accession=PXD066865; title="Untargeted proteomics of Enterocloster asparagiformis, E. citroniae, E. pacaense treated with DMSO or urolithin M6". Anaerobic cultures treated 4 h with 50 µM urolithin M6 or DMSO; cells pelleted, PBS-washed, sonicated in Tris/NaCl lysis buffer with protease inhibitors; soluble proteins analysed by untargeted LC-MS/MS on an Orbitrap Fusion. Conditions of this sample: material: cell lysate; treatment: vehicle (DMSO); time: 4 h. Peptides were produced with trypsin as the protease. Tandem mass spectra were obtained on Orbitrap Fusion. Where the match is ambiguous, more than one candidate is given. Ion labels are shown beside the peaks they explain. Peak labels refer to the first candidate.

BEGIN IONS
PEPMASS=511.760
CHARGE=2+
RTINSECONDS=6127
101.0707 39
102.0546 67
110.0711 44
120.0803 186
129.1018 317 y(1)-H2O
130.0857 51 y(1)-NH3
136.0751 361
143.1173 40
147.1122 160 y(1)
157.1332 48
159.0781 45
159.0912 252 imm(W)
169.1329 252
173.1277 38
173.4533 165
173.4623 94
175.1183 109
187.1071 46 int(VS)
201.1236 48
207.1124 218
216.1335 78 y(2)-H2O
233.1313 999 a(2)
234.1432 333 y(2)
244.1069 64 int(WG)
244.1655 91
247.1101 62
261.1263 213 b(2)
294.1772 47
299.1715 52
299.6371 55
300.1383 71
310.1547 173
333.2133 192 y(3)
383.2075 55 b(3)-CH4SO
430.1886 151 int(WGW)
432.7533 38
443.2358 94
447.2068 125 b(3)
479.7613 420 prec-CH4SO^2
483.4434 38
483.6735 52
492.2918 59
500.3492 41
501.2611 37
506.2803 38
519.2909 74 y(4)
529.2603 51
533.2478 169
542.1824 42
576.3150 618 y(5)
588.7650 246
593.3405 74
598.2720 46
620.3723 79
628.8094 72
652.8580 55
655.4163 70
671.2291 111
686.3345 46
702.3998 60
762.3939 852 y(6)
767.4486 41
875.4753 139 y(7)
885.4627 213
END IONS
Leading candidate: M[Oxidation]LWGWVSK
Assignment confidence: near certain
Mods: oxidation on M1
Elemental formula: C49H71N11O11S
Calculated mass: 1021.5055 Da
Intensity explained: 56%
Bonds covered: 7 of 7
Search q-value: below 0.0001
Taxon: Enterocloster citroniae
Observed mass: 1021.505 Da
Order taken from the database: none
Probably co-isolated: HSSDDEPFAALAFK, charge 3, m/z 512.24; its peaks: 542.1824 -> b(5); 620.3723 -> y(6); 671.2291 -> b(6); 767.4486 -> y(7)